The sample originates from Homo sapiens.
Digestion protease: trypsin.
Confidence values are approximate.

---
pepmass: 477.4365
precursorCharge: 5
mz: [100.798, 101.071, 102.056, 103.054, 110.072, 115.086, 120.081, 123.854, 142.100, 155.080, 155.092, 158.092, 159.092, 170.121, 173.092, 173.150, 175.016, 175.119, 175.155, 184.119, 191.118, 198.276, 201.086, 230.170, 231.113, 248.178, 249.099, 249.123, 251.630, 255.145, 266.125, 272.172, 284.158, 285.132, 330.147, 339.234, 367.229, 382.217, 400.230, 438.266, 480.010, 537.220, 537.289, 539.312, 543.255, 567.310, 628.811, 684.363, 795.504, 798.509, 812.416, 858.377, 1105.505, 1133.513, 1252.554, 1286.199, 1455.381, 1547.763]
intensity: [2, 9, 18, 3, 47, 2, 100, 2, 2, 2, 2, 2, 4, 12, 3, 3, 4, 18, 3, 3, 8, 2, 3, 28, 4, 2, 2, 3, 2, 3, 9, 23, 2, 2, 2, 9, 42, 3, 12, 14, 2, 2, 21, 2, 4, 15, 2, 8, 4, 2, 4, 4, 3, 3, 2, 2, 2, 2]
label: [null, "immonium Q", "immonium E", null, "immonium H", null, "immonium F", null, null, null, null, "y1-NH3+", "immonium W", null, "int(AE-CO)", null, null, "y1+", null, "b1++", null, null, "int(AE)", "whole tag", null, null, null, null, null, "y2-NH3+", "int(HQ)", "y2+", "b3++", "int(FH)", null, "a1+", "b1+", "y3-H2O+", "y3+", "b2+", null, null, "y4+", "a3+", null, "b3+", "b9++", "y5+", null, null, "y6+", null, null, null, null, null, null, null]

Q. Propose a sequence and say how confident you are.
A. (tmt)-HAEFAAERDWEQFHQPR (0.99)

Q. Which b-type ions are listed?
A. b1, b2, b3 and b9.

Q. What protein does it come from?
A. dCTP pyrophosphatase 1 (DCTPP1, Q9H773), residues 38 to 54.